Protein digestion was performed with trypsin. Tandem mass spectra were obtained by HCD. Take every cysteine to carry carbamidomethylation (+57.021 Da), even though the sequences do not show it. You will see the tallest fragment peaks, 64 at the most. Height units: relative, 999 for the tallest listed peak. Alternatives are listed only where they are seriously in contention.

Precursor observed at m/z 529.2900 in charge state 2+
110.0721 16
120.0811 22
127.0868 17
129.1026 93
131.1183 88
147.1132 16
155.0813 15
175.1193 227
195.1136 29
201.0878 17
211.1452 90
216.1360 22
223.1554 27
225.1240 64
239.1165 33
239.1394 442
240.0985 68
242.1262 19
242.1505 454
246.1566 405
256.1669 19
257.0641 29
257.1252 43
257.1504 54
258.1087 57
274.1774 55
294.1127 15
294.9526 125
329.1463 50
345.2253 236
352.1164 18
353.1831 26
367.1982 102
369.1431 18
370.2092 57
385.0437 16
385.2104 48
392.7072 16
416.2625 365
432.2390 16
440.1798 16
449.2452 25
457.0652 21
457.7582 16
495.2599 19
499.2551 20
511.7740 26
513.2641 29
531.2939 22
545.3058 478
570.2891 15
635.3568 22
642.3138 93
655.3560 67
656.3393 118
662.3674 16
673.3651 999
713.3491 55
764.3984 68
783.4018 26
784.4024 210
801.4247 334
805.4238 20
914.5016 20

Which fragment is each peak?
175.1193 [y1], 246.1566 [y2], 345.2253 [y3], 416.2625 [y4], 545.3058 [y5], 673.3651 [y6], 801.4247 [y7], 914.5016 [y8], 457.7582 [y8^2+], 257.1504 [b2], 385.2104 [b3], 513.2641 [b4], 642.3138 [b5], 713.3491 [b6], 655.3560 [y6-H2O], 656.3393 [y6-NH3], 784.4024 [y7-NH3], 449.2452 [y8-NH3^2+], 239.1394 [b2-H2O], 367.1982 [b3-H2O], 495.2599 [b4-H2O], 201.0878 [int EA], 240.0985 [int QE-H2O], 242.1505 [int LQ], 257.1252 [int QQ], 258.1087 [int QE], 329.1463 [int QEA], 370.2092 [int LQQ], 499.2551 [int LQQE]

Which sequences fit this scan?
[Acetyl]-TLQQEAVAR - fairly confident, 90%